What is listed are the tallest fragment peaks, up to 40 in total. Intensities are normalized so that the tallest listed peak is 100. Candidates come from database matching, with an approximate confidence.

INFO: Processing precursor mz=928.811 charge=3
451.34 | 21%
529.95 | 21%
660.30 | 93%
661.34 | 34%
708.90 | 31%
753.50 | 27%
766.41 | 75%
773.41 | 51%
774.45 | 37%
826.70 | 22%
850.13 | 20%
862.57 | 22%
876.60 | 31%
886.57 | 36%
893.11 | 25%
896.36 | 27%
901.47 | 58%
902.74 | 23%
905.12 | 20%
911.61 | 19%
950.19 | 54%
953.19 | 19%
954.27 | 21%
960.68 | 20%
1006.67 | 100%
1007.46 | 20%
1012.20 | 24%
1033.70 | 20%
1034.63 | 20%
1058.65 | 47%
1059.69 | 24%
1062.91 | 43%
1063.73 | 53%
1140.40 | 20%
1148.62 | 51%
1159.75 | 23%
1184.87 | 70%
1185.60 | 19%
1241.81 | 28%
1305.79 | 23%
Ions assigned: 660.30 y5, 773.41 y6, 886.57 y7, 1033.70 y8, 1148.62 y9, 1058.65 b8, 529.95 b8++, 1159.75 b9, 753.50 b12++, 876.60 b14++, 950.19 b15++, 1006.67 b16++, 1062.91 b17++, 1184.87 b19++, 1305.79 b21++, 911.61 y15-H2O++, 661.34 y5 M+1, 1059.69 b8 M+1
Peptide: (tmtpro)-VVVANSALTC(cam)ADMDFLLNELER (prob. 0.90)
Modified residues: a TMTpro tag on the N-terminus and carbamidomethylation on C10 | Elemental formula: C114[13C]7H199N29[15N]2O39S2 | Calculated mass: 2783.4158 Da | Matched intensity: 55% | Backbone bonds with an ion: 10 of 21 | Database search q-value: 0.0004 | Protein match: Cysteine sulfinic acid decarboxylase (CSAD, Q9Y600) | Protein positions: 467-488 | Organism: Homo sapiens | Observed mass: 2783.411 Da

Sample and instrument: Sampled organism(s): Homo sapiens. Sample conditions: material: retina (macular punch inferior to fovea); mixed in multiplex: post-mortem interval 12 h and 18 h, 7 donors; fraction: high pH fraction 26% acetonitrile. Protein digestion was performed with trypsin. Precursors were fragmented using CID; instrument: Orbitrap Eclipse. Fragment m/z values are accurate only to about 0.5.